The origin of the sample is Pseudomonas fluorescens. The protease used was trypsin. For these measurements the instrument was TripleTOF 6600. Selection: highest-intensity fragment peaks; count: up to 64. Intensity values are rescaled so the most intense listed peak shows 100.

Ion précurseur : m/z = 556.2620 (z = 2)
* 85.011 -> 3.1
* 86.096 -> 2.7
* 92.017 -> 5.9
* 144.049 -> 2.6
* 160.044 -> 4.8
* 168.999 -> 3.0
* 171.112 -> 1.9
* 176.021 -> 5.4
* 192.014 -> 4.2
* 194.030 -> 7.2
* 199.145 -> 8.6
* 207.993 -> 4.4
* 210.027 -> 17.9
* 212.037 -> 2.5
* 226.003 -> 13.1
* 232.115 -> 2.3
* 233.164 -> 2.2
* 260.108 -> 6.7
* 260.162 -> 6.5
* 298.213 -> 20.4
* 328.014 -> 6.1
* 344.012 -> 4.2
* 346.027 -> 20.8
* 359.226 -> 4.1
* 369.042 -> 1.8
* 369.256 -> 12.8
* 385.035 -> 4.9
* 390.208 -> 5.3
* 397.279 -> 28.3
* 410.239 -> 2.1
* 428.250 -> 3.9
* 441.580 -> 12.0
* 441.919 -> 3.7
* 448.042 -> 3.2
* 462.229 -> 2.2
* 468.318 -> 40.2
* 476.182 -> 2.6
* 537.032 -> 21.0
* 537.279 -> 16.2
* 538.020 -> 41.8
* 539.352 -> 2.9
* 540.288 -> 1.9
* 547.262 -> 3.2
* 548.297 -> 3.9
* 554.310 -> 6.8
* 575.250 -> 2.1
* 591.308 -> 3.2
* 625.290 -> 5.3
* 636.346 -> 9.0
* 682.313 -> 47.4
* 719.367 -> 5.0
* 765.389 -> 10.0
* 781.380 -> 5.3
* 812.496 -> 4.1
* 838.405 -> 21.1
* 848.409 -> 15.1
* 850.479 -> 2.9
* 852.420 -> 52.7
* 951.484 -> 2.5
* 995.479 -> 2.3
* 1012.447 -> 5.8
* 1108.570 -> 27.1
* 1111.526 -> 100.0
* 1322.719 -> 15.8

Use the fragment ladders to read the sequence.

The uncharged mass of the precursor at m/z 556.2620 (2+) is 1110.509 Da.

y ions, from the C-terminus, starting at water plus a proton (19.018):
y(n) 390.208: +371.190 = a gap, not read here
y(n) 537.279: +147.071 = F
y(n) 636.346: +99.067 = V
y(n) 765.389: +129.043 = E
y(n) 852.420: +87.031 = S
y(n) 1012.447: +160.027 = C(+57.02)
The whole peptide (MH+) lies 99.07 above the last y ion, matching V

b ladder (N-terminus first), start = proton (1.007):
b2 260.108: +259.101 = a mass that would fit C(+57.02) + V, or M + Q
b4 476.182: +216.074 = a mass that would fit D + T, or E + S
b5 575.250: +99.068 = V

Putting the steps together: VC(cam)SEVF[gap 371.190]. This is not a full sequence.

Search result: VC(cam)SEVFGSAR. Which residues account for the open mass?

The gap of 371.190 is GSAR, calculated 371.192.
The peptide's calculated mass is 1110.513 Da.

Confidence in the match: very strong
Annotation:
b(2)	260.108
y(4)	390.208
b(4)	476.182
y(5)	537.279
parent-H2O++	547.262
b(5)	575.250
y(6)	636.346
y(7)	765.389
y(8)	852.420
y(9)	1012.447
parent	1111.526